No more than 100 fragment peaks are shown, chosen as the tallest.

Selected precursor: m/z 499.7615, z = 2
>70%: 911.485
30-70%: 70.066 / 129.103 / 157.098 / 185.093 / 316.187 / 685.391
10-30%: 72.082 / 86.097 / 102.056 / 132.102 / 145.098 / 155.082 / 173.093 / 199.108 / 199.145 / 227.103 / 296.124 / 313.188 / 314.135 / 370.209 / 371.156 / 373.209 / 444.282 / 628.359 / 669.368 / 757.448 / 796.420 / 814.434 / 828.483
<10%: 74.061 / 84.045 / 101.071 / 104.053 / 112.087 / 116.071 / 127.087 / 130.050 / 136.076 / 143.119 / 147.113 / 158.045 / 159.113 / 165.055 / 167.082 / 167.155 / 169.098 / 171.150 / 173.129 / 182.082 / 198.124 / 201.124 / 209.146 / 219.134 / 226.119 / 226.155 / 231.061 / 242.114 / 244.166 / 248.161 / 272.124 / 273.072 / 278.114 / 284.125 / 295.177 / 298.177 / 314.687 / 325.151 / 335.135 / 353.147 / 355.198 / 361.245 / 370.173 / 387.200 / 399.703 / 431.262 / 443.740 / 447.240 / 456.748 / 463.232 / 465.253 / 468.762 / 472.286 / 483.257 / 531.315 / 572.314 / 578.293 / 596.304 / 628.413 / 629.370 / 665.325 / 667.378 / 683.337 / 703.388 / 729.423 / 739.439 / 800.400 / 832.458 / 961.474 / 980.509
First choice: SPEGPSKPSL
Estimated probability: 0.99
Calculated monoisotopic mass: 997.5080 Da; Precursor mass error: +0.4 ppm; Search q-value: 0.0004; From protein: Calmodulin-regulated spectrin-associated protein 3 (CAMSAP3, Q9P1Y5); Protein positions: 487-496; Organism: Homo sapiens; Neutral mass: 997.508 Da; Stretches of unproven order: none
Annotation:
70.066  immonium P
84.045  immonium E-H2O
86.097  immonium L/I
102.056  immonium E
127.087  GP-CO internal
132.102  y1
155.082  GP internal
157.098  a2
167.082  b2-H2O
185.093  b2
199.108  PE-CO internal
201.124  y2-H2O
219.134  y2
226.155  KP internal
227.103  PE internal
242.114  GPS internal
284.125  PEG internal
295.177  PSK-H2O internal
296.124  b3-H2O
298.177  y3-H2O
313.188  PSK internal
314.135  b3
314.687  y6++
316.187  y3
353.147  b4-H2O
370.209  GPSK internal
371.156  b4
444.282  y4
447.240  y9-H2O++
531.315  y5
596.304  PEGPSK internal
665.325  b7-H2O
667.378  y7-H2O
683.337  b7
685.391  y7
796.420  y8-H2O
814.434  y8
911.485  y9

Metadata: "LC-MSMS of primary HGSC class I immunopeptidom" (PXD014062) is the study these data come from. Sample organism: Homo sapiens. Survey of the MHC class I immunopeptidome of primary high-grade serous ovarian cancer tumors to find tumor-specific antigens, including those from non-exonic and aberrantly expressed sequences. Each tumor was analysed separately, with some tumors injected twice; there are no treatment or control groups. Conditions of this sample: material: ovarian tumor tissue; clinical group: high-grade serous ovarian carcinoma; extract: MHC class I immunoprecipitated peptides (W6/32). Proteolytic digestion was not part of the sample preparation. Which instrument? Q Exactive HF.